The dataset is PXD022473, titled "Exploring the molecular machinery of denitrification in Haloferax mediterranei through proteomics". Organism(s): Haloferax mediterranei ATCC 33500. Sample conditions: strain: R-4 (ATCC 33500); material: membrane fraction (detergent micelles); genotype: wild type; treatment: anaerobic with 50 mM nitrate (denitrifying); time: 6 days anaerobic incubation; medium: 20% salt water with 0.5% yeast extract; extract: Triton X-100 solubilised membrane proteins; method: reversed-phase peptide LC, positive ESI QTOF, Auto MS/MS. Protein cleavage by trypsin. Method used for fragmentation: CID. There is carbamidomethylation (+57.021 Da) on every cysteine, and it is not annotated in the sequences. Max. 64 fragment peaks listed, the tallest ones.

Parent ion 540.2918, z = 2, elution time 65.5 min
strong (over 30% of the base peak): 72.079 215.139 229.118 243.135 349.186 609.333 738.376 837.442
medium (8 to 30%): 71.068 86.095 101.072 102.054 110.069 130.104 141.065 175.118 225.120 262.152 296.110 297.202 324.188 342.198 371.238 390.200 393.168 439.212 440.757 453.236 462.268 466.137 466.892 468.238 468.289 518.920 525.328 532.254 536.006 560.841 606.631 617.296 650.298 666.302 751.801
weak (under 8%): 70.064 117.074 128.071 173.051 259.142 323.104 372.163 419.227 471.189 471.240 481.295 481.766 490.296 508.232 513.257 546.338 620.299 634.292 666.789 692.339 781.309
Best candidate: ELVEFLSSR (99%)
Modified residues: none | Elemental formula: C48H78N12O16 | Precursor error: +2.9 ppm | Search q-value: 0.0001 | Protein: RecJ like exonuclease (HFX_1016, I3R3C4) | Residues: 483-491 | Protein's organism: Haloferax mediterranei | Precursor neutral mass: 1078.569 Da | Residues whose order the peaks leave open: E1-L2
Fragment ions: imm V 72.079, imm L/I 86.095, a1 102.054, y1 175.118, a2 215.139, b2-H2O 225.120, VE internal 229.118, b2 243.135, y2 262.152, b3-H2O 324.188, b3 342.198, y3 349.186, EFL internal 390.200, y7++ 419.227, b4-H2O 453.236, y4 462.268, b4 471.240, y5 609.333, y6 738.376, y7 837.442